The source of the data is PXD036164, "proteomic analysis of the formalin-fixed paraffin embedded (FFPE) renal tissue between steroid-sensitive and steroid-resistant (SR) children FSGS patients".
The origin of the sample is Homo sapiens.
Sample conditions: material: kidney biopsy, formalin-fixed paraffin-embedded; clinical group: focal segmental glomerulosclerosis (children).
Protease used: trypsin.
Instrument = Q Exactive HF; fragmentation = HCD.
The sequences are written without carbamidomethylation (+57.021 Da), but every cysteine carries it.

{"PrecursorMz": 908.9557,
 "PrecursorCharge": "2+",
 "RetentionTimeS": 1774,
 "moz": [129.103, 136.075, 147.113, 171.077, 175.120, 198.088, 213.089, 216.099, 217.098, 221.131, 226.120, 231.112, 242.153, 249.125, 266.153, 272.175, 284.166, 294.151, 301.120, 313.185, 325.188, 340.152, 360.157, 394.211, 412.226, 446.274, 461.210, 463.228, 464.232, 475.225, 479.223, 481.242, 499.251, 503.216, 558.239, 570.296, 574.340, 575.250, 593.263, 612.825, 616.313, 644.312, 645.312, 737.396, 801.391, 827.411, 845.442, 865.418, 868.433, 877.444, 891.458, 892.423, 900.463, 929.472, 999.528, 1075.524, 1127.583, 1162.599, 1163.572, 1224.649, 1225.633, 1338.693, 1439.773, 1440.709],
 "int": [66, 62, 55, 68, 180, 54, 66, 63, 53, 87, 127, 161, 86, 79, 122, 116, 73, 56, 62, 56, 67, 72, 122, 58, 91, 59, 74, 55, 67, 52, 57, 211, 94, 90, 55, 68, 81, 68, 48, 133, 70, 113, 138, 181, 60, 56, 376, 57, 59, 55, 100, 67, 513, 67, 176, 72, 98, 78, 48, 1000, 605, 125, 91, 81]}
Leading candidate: FTETNPQVYYQASLR - 99%
Modified residues: none; Calculated monoisotopic mass: 1815.8792 Da; Mass error: +9.7 ppm; Intensity explained: 48%; Backbone bonds with an ion: 10 of 14; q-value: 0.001; From protein: Low-density lipoprotein receptor-related protein 2 (LRP2, P98164); Measured neutral mass: 1815.897 Da
Labelled peaks: [(175.120, "y1+"), (446.274, "y4+"), (574.340, "y5+"), (737.396, "y6+"), (900.463, "y7+"), (999.528, "y8+"), (1127.583, "y9+"), (1224.649, "y10+"), (612.825, "y10++"), (1338.693, "y11+"), (249.125, "b2+"), (479.223, "b4+"), (593.263, "b5+"), (231.112, "b2-H2O+"), (360.157, "b3-H2O+"), (461.210, "b4-H2O+"), (575.250, "b5-H2O+"), (221.131, "a2+"), (198.088, "internal TN-H2O"), (216.099, "internal TN"), (226.120, "internal PQ"), (325.188, "internal PQV"), (136.075, "immonium Y")]